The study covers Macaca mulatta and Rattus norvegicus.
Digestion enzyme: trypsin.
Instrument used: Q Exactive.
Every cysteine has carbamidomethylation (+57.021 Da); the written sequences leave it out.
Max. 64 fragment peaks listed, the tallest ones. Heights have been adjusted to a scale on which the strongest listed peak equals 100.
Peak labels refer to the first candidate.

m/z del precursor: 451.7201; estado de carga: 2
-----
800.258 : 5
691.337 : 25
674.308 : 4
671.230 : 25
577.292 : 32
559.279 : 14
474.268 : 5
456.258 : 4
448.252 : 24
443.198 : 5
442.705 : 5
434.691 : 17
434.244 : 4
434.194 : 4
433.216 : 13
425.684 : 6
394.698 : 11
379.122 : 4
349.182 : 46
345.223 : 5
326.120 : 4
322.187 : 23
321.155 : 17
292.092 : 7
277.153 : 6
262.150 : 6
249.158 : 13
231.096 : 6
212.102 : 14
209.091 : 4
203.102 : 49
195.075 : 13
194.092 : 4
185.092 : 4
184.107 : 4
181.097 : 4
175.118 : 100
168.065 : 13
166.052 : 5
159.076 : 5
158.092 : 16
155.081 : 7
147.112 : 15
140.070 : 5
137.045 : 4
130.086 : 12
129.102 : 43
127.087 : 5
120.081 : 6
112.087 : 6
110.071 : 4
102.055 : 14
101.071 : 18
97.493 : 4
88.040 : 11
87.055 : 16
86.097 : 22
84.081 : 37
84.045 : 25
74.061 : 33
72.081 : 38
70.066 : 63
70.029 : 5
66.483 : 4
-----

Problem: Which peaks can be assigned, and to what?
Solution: immonium P = 70.066 | immonium V = 72.081 | immonium E-H2O = 84.045 | a1 = 87.055 | immonium E = 102.055 | immonium R-NH3 = 112.087 | y1-NH3 = 158.092 | y1 = 175.118 | a2 = 184.107 | b2-H2O = 194.092 | b2-NH3 = 195.075 | b2 = 212.102 | y2 = 262.150 | y3 = 349.182 | y7 2+ = 394.698 | y4 = 448.252 | y5-H2O = 559.279 | y5 = 577.292 | y6-NH3 = 674.308 | y6 = 691.337

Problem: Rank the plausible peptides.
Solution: NPNEVSSR (0.99)

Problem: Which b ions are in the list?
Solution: b2.

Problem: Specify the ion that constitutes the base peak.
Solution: m/z 175.118 is assigned as y1, that is, the last residue (R), charge 1+.

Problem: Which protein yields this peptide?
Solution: Reticulon (EGK_06080, G7NCQ8, Macaca mulatta), residues 186 to 193; number of other genes with the same peptide: 1.